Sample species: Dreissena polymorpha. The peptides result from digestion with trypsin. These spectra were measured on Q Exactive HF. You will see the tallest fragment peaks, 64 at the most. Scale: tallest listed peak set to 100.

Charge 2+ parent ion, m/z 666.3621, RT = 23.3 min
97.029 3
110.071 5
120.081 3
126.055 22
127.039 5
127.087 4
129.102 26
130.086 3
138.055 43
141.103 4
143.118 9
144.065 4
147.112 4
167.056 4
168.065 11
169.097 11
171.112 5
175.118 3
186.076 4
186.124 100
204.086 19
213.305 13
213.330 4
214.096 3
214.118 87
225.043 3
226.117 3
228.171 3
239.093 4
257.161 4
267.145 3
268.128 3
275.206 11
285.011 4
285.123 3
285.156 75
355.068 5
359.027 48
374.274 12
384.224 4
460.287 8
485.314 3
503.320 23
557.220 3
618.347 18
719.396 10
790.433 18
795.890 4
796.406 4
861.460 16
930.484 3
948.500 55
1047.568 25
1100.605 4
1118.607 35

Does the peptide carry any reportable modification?
Yes. Present: deamidation on N9.

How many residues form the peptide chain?
It has 13 residues.

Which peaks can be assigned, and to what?
129.102 -> y1-H2O, 130.086 -> y1-NH3, 143.118 -> VA-CO internal, 147.112 -> y1, 171.112 -> VA internal, 186.124 -> a2, 214.118 -> b2, 228.171 -> VK internal, 257.161 -> a3, 267.145 -> b3-H2O, 268.128 -> b3-NH3, 275.206 -> y2, 285.156 -> b3, 374.274 -> y3, 384.224 -> b4, 485.314 -> y4-H2O, 503.320 -> y4, 618.347 -> y5, 719.396 -> y6, 790.433 -> y7, 861.460 -> y8, 930.484 -> y9-H2O, 948.500 -> y9, 1047.568 -> y10, 1100.605 -> y11-H2O, 1118.607 -> y11

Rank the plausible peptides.
NVAVSAATN[+0.9840]EVKK - almost certain, 99%

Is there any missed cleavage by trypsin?
The peptide has 1, after K12.

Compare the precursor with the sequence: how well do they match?
Taking 666.3619 as the calculated m/z, the error equals +0.3 ppm.

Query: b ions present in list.
b2, b3 and b4.

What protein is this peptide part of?
Uncharacterized protein (DPMN_145644, A0A9D4J1D9), residues 44 to 56.